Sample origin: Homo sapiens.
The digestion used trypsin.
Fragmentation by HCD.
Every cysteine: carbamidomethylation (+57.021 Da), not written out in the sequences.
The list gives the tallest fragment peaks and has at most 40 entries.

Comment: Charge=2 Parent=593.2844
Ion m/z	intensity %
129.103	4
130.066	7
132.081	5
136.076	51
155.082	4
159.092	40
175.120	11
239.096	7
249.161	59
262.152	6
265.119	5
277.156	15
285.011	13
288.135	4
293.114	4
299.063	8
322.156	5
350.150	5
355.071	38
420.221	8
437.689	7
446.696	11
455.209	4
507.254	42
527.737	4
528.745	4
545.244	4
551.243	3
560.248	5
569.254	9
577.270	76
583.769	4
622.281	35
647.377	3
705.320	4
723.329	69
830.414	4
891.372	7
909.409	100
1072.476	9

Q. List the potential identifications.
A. {"LYWTDSGTSR": "secure"}

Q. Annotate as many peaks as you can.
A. 136.076 -> Imm-Y, 159.092 -> Imm-W, 175.120 -> y1, 249.161 -> a2, 262.152 -> y2, 277.156 -> b2, 288.135 -> int(WT), 322.156 -> int(YW-CO), 350.150 -> int(YW), 420.221 -> y4, 446.696 -> y8-NH3(2+), 455.209 -> y8(2+), 507.254 -> y5, 527.737 -> y9-H2O(2+), 622.281 -> y6, 705.320 -> y7-H2O, 723.329 -> y7, 909.409 -> y8, 1072.476 -> y9

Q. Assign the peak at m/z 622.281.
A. The peak at m/z 622.281 is assigned to y6, which represents the last 6 residues (DSGTSR), charge 1+.

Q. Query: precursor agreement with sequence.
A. That is an error of +6.8 ppm, since the calculated m/z is 593.2804.